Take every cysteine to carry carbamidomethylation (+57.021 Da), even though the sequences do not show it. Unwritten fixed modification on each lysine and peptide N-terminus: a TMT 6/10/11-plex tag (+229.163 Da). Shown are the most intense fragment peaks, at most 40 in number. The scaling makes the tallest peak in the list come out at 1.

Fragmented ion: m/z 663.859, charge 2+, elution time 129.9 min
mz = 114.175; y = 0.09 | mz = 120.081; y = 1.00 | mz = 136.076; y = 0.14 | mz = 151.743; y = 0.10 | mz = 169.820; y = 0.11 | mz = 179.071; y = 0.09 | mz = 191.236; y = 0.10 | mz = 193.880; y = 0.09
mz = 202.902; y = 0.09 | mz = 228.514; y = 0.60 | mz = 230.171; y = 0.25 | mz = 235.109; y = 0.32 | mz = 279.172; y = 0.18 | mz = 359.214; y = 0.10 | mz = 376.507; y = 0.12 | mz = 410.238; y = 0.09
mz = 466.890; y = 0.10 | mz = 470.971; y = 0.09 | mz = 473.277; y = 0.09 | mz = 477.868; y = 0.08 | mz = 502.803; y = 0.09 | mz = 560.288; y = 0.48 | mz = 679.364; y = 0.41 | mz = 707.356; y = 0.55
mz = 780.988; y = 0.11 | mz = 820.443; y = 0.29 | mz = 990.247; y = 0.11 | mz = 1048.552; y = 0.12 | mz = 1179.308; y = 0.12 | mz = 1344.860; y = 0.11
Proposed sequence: ESNFLIDFL
Match confidence: firm
Formula: C60[13C]4H96N11[15N]O18 | Intensity explained: 54% | Backbone bonds with an ion: 5 of 8 | Protein match: ADP,ATP carrier protein 2 (PET9, P18239) | Observed mass: 1325.703 Da | Specificity: one end was not made by the enzyme | Order not shown by the fragments: S2-N3, I6-D7, F8-L9
Annotated peaks:
ion	m/z
y2	279.172
b1	359.214
b3	560.288
b4	707.356
b5	820.443
b7	1048.552
a4	679.364
imm(F)	120.081
tag ion	230.171

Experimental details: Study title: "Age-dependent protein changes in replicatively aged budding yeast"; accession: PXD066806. Species sampled: Saccharomyces cerevisiae. Nuclei isolated with a kit, bead-beaten in urea buffer, reduced, alkylated, methanol/chloroform precipitated, trypsin digested, C18 desalted, TMT labelled and pooled; nano C18 LC, 2 h gradient, Q Exactive HF-X, HCD MS2. Sample details: strain: BY4743 (diploid); material: isolated nuclei. enzyme=trypsin.